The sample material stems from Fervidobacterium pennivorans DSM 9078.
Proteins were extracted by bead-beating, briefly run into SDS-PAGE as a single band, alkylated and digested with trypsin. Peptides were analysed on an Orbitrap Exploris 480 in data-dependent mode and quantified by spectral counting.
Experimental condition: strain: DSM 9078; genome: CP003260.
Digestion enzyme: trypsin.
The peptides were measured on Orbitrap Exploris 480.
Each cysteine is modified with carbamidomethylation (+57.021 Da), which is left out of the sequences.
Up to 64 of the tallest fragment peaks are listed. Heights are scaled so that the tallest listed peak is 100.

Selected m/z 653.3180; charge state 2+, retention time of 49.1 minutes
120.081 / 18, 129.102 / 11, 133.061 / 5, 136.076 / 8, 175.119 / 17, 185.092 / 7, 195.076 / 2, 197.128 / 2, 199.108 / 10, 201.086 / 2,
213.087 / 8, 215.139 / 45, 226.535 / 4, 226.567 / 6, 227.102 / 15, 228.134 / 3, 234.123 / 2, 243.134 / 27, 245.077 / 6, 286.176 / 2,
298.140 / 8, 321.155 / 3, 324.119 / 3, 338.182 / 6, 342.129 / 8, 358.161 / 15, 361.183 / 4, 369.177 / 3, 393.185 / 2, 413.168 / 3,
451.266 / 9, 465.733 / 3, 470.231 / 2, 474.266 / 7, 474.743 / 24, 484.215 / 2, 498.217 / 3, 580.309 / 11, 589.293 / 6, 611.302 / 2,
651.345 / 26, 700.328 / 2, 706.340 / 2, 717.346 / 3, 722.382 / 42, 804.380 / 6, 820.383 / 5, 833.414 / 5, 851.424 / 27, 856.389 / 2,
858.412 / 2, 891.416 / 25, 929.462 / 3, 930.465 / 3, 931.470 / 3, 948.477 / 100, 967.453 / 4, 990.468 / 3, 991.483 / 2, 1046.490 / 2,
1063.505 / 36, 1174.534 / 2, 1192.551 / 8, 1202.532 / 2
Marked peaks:
| m/z | ion |
|---|---|
| 175.119 | y_1 +R |
| 338.182 | y_2 +Y |
| 451.266 | y_3 +I |
| 580.309 | y_4 +E |
| 651.345 | y_5 +A |
| 722.382 | y_6 +A |
| 851.424 | y_7 +E |
| 948.477 | y_8 +P |
| 474.743 | y_8^2 |
| 1063.505 | y_9 +D |
| 1192.551 | y_10 +E |
| 243.134 | b_2 +LE |
| 358.161 | b_3 +D |
| 321.155 | y_2-17 |
| 833.414 | y_7-18 |
| 930.465 | y_8-18 |
| 465.733 | y_8-18^2 |
| 1174.534 | y_10-18 |
| 215.139 | a_2 |
| 185.092 | DP-28 internal |
| 199.108 | PE-28 internal |
| 201.086 | EA internal |
| 213.087 | DP internal |
| 227.102 | PE internal |
| 245.077 | ED internal |
| 298.140 | PEA internal |
| 324.119 | EDP-18 internal |
| 342.129 | EDP internal |
| 369.177 | PEAA internal |
| 413.168 | DPEA internal |
| 498.217 | PEAAE internal |
| 611.302 | PEAAEI internal |
| 136.076 | Y immonium |
| 931.470 | y_8-18 M+1 |
Ranked matches:
* LEDPEAAEIYR (99%)
PTMs: none; Bond coverage: 10 of 10; Taxon: Fervidobacterium pennivorans; Measured neutral mass: 1304.621 Da
Looks chimeric with: YKEEGVNFVSSQDIADR (3+, m/z 652.98): y_3 361.183, y_4 474.266, y_5 589.293, b_6 706.340, y_7 804.380, b_7 820.383, y_8 891.416, b_8 967.453